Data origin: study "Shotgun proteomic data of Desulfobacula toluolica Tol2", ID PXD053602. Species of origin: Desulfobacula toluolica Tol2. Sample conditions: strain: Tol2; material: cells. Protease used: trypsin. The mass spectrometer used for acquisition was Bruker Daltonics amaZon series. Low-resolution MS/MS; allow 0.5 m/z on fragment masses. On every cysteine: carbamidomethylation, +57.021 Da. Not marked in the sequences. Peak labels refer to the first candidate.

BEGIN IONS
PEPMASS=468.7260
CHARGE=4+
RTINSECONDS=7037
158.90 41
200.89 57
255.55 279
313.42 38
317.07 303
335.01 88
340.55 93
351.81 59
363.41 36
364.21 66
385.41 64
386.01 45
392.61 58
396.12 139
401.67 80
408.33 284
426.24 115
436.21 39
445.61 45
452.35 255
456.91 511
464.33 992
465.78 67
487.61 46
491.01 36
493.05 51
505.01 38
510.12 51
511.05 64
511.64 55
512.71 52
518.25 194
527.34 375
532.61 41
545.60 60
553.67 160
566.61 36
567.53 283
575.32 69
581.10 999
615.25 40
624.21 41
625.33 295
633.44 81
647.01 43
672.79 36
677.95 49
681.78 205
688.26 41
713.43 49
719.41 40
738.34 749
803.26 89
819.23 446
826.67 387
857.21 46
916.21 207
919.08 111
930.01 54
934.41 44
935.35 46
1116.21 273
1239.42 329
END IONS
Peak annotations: 510.12: y4+, 255.55: y4++, 625.33: y5+ +D, 738.34: y6+ +I, 426.24: y7++ +I, 527.34: y9++ +DS, 1239.42: y10+ +W, 677.95: y11++ +D, 452.35: y11+++, 581.10: y14+++ +KEE, 317.07: b5++, 819.23: b6+ +W, 934.41: b7+ +D, 511.05: b8++ +S, 567.53: b9++ +I, 624.21: b10++ +I, 681.78: b11++ +D, 916.21: b7-H2O+, 518.25: b4+ or y9-H2O++, 464.33: parent-H2O++++, 158.90: imm. W
Putative peptide: MKEEDWDSIIDIHLK - almost certain, 99%
Mods: none | Elemental formula: C83H130N20O27S | Matched intensity: 63% | Bonds covered: 9 of 14 | Precursor neutral mass: 1870.875 Da | Stretches of unproven order: K2-E4, I12-K15